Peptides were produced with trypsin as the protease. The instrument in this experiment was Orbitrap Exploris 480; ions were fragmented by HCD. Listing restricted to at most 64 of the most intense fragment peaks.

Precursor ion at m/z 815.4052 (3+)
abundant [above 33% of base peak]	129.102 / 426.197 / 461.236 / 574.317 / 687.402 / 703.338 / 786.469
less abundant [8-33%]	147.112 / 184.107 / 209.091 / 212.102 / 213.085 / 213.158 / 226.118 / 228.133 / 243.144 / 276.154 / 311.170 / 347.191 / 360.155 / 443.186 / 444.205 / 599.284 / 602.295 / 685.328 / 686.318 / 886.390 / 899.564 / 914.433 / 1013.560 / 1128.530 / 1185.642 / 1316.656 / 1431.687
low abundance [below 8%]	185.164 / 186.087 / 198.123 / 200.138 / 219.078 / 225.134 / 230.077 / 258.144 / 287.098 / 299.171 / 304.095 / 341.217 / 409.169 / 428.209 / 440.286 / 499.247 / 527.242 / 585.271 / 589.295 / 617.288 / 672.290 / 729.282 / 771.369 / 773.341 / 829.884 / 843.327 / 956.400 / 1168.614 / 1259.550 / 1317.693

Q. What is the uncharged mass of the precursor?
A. (m/z − 1.00728) × 3 = 2443.194 Da.

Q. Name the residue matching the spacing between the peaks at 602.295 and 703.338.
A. The residue mass of threonine (T) is 101.048, which matches the gap of 101.043.

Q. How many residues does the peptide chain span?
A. Residues: 22.

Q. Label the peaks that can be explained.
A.
147.112	y1+
276.154	y2+
347.191	y3+
461.236	y4+
574.317	y5+
687.402	y6+
786.469	y7+
1185.642	y11+
243.144	b2+
602.295	b5+
703.338	b6+
914.433	b8+
1128.530	b10+
773.341	b14++
129.102	y1-H2O+
258.144	y2-H2O+
444.205	y4-NH3+
1168.614	y11-NH3+
225.134	b2-H2O+
226.118	b2-NH3+
585.271	b5-NH3+
685.328	b6-H2O+
686.318	b6-NH3+
184.107	PN-CO internal
185.164	IV-CO internal
186.087	NA internal
200.138	NI-CO internal
212.102	PN internal
213.085	PD internal
213.158	IV internal
228.133	NI internal
230.077	DN internal
287.098	GDN internal
299.171	INA internal
304.095	DMG internal
311.170	PNV internal
341.217	IIN internal
360.155	PDF internal
426.197	PNVD internal
428.209	INAE internal
440.286	NIVI internal

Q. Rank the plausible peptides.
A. NKPDFTPNVDMGDNIVIINAEK, 99%

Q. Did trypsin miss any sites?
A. There are none.

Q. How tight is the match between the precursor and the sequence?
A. Against the calculated m/z of 815.4091, the error is -4.7 ppm.

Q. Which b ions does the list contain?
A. b2, b5, b6, b8, b10 and b14.